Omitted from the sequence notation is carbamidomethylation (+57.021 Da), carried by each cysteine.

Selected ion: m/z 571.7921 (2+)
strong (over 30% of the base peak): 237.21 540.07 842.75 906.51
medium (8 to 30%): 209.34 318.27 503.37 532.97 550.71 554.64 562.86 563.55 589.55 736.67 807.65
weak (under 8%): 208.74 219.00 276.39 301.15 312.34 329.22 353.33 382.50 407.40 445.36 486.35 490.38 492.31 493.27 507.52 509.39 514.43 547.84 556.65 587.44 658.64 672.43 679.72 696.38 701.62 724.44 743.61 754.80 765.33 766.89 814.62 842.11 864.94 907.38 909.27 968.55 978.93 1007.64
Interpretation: HVVAM(+15.99)PYPGR, probability 0.99
Modifications: oxidation on M5
Chemical formula: C51H79N15O13S
Monoisotopic mass: 1141.5702 Da
Precursor error: -0.5 ppm
Share of listed intensity explained: 55%
Backbone bonds with an ion: 8 of 9
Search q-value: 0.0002
Residues the ladder does not order: P8-G9
Identified fragments:
y8: 906.51
b2: 237.21
y5: 589.55
y9²⁺: 503.37
y6: 736.67
precursor-H2O²⁺: 562.86
y7: 807.65
b3-H2O: 318.27
a2: 209.34
b5: 554.64
b4: 407.40
b7: 814.62
y4: 492.31
y3: 329.22
b9: 968.55
y3-NH3: 312.34
y8 M+1: 907.38

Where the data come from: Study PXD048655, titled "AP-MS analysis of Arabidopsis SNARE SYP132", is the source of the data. The analysed material came from Arabidopsis thaliana. Conditions of this sample: material: plasma membrane fraction, GFP-trap co-immunoprecipitate. The proteins had been digested by trypsin. Acquired on LTQ Orbitrap Elite with CID. Expect fragment mass errors of up to 0.5 m/z.